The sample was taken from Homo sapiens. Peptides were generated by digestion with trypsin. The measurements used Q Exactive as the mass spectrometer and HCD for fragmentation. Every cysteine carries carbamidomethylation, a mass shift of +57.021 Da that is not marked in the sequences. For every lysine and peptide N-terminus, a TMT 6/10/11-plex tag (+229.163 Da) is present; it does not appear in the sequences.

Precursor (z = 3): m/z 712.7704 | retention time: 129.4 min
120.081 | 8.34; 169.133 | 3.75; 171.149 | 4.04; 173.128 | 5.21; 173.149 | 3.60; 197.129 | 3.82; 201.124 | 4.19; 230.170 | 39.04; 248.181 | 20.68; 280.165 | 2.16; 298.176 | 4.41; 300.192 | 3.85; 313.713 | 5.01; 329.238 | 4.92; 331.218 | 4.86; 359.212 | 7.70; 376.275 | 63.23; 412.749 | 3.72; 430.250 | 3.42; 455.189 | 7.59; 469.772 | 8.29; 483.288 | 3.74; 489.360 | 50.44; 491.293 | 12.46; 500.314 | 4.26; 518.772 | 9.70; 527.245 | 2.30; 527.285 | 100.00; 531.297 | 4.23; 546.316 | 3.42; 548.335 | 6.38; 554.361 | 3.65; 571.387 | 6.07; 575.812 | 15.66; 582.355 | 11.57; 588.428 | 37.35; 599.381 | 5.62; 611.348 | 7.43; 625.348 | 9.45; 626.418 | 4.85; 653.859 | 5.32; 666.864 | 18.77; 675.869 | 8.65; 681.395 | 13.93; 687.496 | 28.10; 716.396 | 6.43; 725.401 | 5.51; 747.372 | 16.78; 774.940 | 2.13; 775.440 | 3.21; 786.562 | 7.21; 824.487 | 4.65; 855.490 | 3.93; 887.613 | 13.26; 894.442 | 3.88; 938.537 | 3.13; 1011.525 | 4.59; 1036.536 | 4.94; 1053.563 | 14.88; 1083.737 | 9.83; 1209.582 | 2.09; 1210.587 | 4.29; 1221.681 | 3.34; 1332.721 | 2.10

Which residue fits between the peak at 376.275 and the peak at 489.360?
Measured gap 113.085 versus residue mass 113.084: a match to leucine or isoleucine (L/I).

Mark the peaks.
527.285: b7^2
376.275: y1
489.360: y2
230.170: tag ion
588.428: y3
687.496: y4
666.864: b10-H2O^2
575.812: b8^2
1053.563: b7
887.613: y6
582.355: b3-NH3
1083.737: y8
518.772: b7-NH3^2
625.348: b9^2
675.869: b10^2
469.772: b6^2
455.189: internal-PQND
786.562: y5
716.396: b11-H2O^2
571.387: a3
599.381: b3
725.401: b11^2
173.128: internal-VT-CO
1036.536: b7-NH3
824.487: b5
298.176: internal-PVT
500.314: b2
201.124: internal-VT
300.192: b3^2
197.129: internal-VP
169.133: internal-VP-CO
483.288: b2-NH3
412.749: b5^2
775.440: b12^2 isotope
938.537: b6
280.165: internal-PVT-H2O
774.940: b12^2
1332.721: b10-H2O

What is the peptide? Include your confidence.
- RNVPQNDPVTVVVLK (near certain)

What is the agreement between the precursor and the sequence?
The error is +2.9 ppm relative to the theoretical m/z of 712.7683.

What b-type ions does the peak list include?
b2, b3, b5, b6, b7, b8, b9, b10, b11 and b12.